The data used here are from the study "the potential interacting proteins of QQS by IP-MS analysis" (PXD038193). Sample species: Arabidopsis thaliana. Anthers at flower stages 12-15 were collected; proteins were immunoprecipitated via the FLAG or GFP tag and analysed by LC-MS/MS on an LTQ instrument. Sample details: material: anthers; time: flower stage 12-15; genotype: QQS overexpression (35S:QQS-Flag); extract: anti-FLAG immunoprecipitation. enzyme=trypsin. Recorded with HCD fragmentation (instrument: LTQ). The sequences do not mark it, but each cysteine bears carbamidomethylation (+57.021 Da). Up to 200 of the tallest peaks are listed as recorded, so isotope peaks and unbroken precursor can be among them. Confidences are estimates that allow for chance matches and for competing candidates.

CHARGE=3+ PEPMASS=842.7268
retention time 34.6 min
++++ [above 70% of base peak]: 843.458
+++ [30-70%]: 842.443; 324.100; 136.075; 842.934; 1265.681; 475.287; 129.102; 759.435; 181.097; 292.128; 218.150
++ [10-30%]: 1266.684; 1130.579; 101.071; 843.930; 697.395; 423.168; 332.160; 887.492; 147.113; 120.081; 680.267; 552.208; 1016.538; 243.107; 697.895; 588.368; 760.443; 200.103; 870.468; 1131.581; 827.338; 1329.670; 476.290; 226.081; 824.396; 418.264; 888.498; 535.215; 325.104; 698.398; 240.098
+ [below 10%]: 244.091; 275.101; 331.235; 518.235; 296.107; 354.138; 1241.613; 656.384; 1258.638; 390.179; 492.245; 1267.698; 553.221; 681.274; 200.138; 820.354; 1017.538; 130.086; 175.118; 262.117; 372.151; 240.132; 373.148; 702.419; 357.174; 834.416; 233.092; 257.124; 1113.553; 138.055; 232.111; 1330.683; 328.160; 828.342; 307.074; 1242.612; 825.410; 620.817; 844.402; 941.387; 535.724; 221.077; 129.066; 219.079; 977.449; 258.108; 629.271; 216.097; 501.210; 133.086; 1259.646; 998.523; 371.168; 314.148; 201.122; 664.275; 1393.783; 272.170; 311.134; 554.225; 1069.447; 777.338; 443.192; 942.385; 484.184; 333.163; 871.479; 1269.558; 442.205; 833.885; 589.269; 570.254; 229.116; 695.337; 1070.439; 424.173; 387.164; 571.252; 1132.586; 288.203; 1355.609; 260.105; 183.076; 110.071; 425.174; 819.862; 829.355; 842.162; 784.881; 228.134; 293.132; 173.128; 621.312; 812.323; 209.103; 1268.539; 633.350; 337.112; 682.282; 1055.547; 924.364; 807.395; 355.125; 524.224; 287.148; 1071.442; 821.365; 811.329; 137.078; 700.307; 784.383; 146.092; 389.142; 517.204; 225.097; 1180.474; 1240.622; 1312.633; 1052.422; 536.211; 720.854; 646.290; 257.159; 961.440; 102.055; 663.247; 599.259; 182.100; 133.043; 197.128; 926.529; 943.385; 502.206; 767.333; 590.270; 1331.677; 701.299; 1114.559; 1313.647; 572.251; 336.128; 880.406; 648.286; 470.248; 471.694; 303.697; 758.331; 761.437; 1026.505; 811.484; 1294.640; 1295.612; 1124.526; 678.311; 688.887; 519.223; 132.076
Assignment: YCVEQFNQQAQNEQGNIGSIAK
Match confidence: very high, 99%
Elemental formula: C106H164N32O38S | Theoretical neutral mass: 2525.1605 Da | Intensity explained: 51% | Cleavages seen: 20 of 21 | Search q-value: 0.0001
Interpreted peaks: 324.100 b2; 136.075 immonium Y; 475.287 y5; 129.102 y1-H2O; 759.435 y8; 218.150 y2; 1130.579 y11; 101.071 immonium Q; 423.168 b3; 887.492 y9; 147.113 y1; 120.081 immonium F; 680.267 b5; 552.208 b4; 1016.538 y10; 243.107 int. NQ; 588.368 y6; 760.443 y8 13C; 200.103 int. QA; 870.468 y9-NH3; 1131.581 y11 13C; 827.338 b6; 1329.670 y13; 476.290 y5 13C; 226.081 int. NE-H2O; 418.264 y4; 888.498 y9 13C; 325.104 b2 13C; 240.098 int. EQ-H2O; 244.091 int. NE; 331.235 y3; 518.235 int. QFNQ; 296.107 a2; 354.138 int. QNE-H2O; 1241.613 y12-NH3; 1258.638 y12; 390.179 int. QFN; 681.274 b5 13C; 200.138 y2-H2O; 1017.538 y10 13C; 130.086 y1-NH3; 262.117 int. FN; 372.151 int. QNE; 702.419 y7; 357.174 int. VEQ; 257.124 int. QQ; 1113.553 y11-NH3; 232.111 int. CV-CO; 1330.683 y13 13C; 328.160 int. QQA; 828.342 b6 13C; 1242.612 y12-NH3 13C; 620.817 y12-H2O 2+; 941.387 b7; 258.108 int. EQ; 216.097 int. NE-CO; 1259.646 y12 13C; 998.523 y10-H2O; 371.168 int. NQQ; 314.148 int. AQN; 201.122 y2-NH3; 1069.447 b8; 942.385 b7 13C; 871.479 y9-NH3 13C; 442.205 int. NQQA; 229.116 int. VE; 424.173 b3 13C; 1132.586 y11 13C2; 260.105 int. CV; 784.881 y15-NH3 2+; 228.134 int. NI; 1268.539 b10; 682.282 b5 13C2; 924.364 b7-NH3; 137.078 immonium Y 13C; 784.383 y15-H2O 2+; 517.204 int. CVEQ; 1180.474 b9-NH3; 1240.622 y12-H2O; 1312.633 y13-NH3; 1052.422 b8-NH3; 720.854 y14-NH3 2+; 102.055 immonium E; 663.247 b5-NH3; 133.043 immonium C(cam); 943.385 b7 13C2; 1331.677 y13 13C2; 1114.559 y11-NH3 13C; 1313.647 y13-NH3 13C